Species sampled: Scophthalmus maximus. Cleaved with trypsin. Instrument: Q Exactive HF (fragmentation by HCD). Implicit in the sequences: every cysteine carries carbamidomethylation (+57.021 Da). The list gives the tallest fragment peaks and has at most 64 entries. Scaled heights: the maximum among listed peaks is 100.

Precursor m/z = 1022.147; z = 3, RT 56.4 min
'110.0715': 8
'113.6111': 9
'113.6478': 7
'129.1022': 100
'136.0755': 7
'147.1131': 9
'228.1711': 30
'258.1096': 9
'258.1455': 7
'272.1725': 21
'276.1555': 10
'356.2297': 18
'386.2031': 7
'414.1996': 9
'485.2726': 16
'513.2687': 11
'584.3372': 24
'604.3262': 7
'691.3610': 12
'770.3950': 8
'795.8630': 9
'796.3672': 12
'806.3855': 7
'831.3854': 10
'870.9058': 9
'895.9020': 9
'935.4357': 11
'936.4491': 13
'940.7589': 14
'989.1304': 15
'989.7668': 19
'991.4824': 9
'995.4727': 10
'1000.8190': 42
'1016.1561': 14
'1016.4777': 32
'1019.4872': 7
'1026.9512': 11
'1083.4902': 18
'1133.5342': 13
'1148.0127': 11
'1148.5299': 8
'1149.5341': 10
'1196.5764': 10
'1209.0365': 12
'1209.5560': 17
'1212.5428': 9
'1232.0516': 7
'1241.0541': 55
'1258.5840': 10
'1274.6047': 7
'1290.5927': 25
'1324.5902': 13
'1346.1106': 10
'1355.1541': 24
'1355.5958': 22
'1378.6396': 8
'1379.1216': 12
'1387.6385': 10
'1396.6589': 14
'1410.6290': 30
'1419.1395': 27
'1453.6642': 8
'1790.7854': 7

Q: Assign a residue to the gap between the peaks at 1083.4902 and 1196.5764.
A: Gap: 113.0862 | Match: leucine or isoleucine (L/I) | Residue mass: 113.0841

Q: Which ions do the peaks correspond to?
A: y1-H2O = 129.1022, y21++ = 1241.0541, precursor-CH4SO+++ = 1000.8190, precursor-NH3+++ = 1016.4777, b2 = 228.1711, y24-NH3++ = 1410.6290, y24++ = 1419.1395, y22++ = 1290.5927, b5 = 584.3372, y9 = 1083.4902, b3 = 356.2297, b4 = 485.2726, y25+++ = 989.1304, precursor-H2O+++ = 1016.1561, y8 = 936.4491, y6 = 691.3610, y13++ isotope = 796.3672, y17++ = 1026.9512, y19++ = 1148.0127, y22-CH4SO++ = 1258.5840, y2 = 276.1555, y10 = 1196.5764, y23-H2O++ = 1346.1106, y14++ = 831.3854, b15++ = 870.9058, int(QE) = 258.1096, b17++ = 991.4824, y1 = 147.1131, y20++ = 1212.5428, y15++ = 895.9020, y13++ = 795.8630, int(QEVG) = 414.1996, y12 = 1453.6642, imm. H = 110.0715, b7 = 770.3950, y5 = 604.3262, b14++ = 806.3855, y21-H2O++ = 1232.0516, y2-H2O = 258.1455, y9-CH4SO = 1019.4872, b11 = 1274.6047, y3-H2O = 386.2031, y15 = 1790.7854

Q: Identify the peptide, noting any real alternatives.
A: VKQEVGEELFDEAHEQLM(ox)NMSSLQEK
P(correct): 95%
Could also be: none